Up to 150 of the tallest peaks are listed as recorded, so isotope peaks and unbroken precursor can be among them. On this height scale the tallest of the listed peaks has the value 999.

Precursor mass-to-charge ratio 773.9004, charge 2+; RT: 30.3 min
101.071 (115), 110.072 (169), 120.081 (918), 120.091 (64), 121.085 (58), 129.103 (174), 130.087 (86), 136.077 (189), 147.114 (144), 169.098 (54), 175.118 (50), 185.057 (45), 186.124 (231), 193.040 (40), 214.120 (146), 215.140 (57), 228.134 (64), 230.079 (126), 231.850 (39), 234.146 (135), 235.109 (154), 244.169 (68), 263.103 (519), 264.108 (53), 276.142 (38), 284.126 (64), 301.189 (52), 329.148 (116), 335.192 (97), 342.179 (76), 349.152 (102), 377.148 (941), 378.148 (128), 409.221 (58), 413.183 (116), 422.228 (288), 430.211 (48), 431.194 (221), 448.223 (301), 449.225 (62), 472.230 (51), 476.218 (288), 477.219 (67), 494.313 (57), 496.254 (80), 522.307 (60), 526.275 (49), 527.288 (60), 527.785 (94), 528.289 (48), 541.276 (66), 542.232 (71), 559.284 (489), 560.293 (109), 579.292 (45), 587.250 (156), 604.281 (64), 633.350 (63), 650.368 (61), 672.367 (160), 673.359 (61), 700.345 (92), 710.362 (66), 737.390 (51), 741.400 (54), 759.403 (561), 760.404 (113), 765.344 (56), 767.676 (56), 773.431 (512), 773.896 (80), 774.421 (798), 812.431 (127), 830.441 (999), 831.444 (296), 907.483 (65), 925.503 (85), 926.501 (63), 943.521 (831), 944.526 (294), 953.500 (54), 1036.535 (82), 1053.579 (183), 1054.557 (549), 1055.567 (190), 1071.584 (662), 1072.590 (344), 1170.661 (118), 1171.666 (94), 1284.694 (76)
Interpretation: FDNVQLASLHSTSK (confidence 0.99)
PTMs: none
Formula: C67H107N19O23
Calculated monoisotopic mass: 1545.7787 Da
Precursor mass error: +4.9 ppm
Intensity explained: 79%
Organism: Saccharomyces cerevisiae
Residues whose order the peaks leave open: F1-D2
Ion assignments: y8 = 830.441 | b3 = 377.148 | F immonium = 120.081 | y9 = 943.521 | y10 = 1071.584 | y7 = 759.403 | y10-NH3 = 1054.557 | b2 = 263.103 | y5 = 559.284 | y10 isotope = 1072.590 | a4 = 448.223 | y8 isotope = 831.444 | y9 isotope = 944.526 | y4 = 422.228 | b4 = 476.218 | internal NV-CO = 186.124 | y10-NH3 isotope = 1055.567 | y10-H2O = 1053.579 | y1-H2O = 129.103 | H immonium = 110.072 | y6 = 672.367 | b5-NH3 = 587.250 | a2 = 235.109 | internal NV = 214.120 | y1 = 147.114 | y2 = 234.146 | b3 isotope = 378.148 | y8-H2O = 812.431 | internal DN = 230.079 | y11 = 1170.661 | internal DNV = 329.148 | internal HSTS = 413.183 | Q immonium = 101.071 | y7 isotope = 760.404 | y5 isotope = 560.293 | a3 = 349.152 | y3 = 335.192 | y10-NH3++ = 527.785 | y11 isotope = 1171.666 | b6-NH3 = 700.345 | y1-NH3 = 130.087 | y9-H2O = 925.503 | p++ = 773.896 | internal NVQ = 342.179 | y12 = 1284.694 | b4 isotope = 477.219 | y5-H2O = 541.276 | internal VQ = 228.134 | b5 = 604.281 | y9-H2O isotope = 926.501 | a4 isotope = 449.225 | y10-H2O++ = 527.288 | internal ASLH = 409.221 | F immonium isotope = 121.085 | y7-H2O = 741.400 | b2 isotope = 264.108 | y10-NH3++ isotope = 528.289

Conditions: The sample was obtained from Saccharomyces cerevisiae. Sample conditions: material: mitochondria; genotype: fmp40 deletion; method: Orbitrap Exploris 480, DDA positive mode. Digestion: trypsin. Ions fragmented via HCD.